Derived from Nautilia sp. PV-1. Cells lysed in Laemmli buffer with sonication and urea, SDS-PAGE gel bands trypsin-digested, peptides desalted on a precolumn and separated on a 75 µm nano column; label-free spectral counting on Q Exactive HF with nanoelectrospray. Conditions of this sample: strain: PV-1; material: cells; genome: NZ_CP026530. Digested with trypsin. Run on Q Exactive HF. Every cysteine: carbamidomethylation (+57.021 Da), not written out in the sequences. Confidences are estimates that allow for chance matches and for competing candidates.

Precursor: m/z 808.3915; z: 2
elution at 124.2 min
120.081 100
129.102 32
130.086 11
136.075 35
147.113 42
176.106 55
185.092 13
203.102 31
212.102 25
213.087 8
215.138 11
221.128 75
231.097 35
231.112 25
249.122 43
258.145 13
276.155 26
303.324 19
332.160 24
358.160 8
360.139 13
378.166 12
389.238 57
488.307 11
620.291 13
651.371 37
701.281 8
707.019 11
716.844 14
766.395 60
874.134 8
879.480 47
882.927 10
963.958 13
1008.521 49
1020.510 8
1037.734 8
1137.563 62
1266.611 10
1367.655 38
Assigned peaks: 120.081: Imm-F; 129.102: y1-H2O; 130.086: y1-NH3; 136.075: Imm-Y; 147.113: y1; 185.092: internal-TT-H2O; 203.102: internal-TT; 213.087: internal-TE-H2O; 221.128: a2; 231.097: internal-TE; 231.112: b2-H2O; 249.122: b2; 258.145: y2-H2O; 276.155: y2; 332.160: b3-H2O; 358.160: internal-EID; 360.139: internal-TEE; 378.166: internal-DYV; 389.238: y3; 488.307: y4; 651.371: y5; 766.395: y6; 879.480: y7; 1008.521: y8; 1137.563: y9; 1266.611: y10; 1367.655: y11
Peptide candidates:
* FTTEEEIDYVIEK | 0.99
Calculated mass: 1614.7665 Da; Share of listed intensity explained: 82%; Cleavages seen: 11 of 12; From protein: cysteine desulfurase (NAMH_0812, B9L9A7); Position in protein: 357-369